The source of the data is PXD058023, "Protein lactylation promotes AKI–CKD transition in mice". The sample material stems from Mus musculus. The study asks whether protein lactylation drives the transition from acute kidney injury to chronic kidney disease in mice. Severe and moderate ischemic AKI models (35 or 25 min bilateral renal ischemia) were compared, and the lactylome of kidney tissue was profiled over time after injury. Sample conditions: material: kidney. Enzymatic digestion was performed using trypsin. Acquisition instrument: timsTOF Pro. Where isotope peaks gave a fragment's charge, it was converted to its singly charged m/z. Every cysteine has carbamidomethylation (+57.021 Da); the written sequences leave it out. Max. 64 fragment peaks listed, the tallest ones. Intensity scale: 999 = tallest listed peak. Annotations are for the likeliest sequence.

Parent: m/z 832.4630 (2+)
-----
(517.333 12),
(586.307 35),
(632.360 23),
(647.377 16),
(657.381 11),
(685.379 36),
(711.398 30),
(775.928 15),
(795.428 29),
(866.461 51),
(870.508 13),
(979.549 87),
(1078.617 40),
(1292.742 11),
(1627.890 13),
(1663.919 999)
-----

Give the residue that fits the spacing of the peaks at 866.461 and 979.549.
A gap of 113.088 fits leucine or isoleucine (L/I), residue mass 113.084.

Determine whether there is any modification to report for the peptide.
Yes - hydroxyisobutyrylation on K4.

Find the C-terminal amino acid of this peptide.
Lysine, K.

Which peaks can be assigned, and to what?
517.333 -> y4, 586.307 -> b4, 632.360 -> y5, 657.381 -> a5, 685.379 -> b5, 711.398 -> y11^2+, 775.928 -> y12^2+, 795.428 -> y6, 866.461 -> y7, 979.549 -> y8, 1078.617 -> y9, 1292.742 -> y10, 1663.919 -> p

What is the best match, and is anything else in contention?
LEEK[+86.0368]VLAYDKLEK (very likely)

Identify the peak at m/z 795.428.
The ion observed at m/z 795.428 is y6. It represents the last 6 residues (YDKLEK), charge 1+.